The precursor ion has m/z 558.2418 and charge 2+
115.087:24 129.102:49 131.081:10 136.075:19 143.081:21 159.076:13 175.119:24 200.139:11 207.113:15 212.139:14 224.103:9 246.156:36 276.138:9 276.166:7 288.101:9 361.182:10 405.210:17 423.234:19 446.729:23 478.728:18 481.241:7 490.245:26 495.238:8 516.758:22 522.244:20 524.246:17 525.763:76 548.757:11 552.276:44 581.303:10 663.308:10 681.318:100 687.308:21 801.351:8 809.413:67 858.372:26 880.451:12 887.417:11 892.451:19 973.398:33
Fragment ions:
mz,ion
175.12,y1 +R
246.16,y2 +A
361.18,y3 +N[Deamidated]
524.25,y4 +Y
687.31,y5 +Y
801.35,y6 +N
858.37,y7 +G
973.40,y8 +D
143.08,b2 +AA
115.09,a2
136.08,Y immonium
Top hit: AADGNYYN[Deamidated]AR - 99%
Modifications: deamidation on N8
Elemental formula: C47H66N14O18
Theoretical neutral mass: 1114.4680 Da
Error: +1.0 ppm
Matched intensity: 26%
Bonds covered: 8 of 9
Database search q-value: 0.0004
Source protein: D-glutamate cyclase, mitochondrial (DGLUCY, Q7Z3D6)
Protein's organism: Homo sapiens
Order not shown by the fragments: none

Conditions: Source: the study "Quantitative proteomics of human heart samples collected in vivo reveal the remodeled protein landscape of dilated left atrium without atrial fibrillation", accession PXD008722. The analysed material came from Homo sapiens. Conditions of this sample: material: right atrium biopsy; clinical group: mitral valve regurgitation; fraction: 8. The protease here was trypsin. Which instrument and fragmentation? Q Exactive and HCD.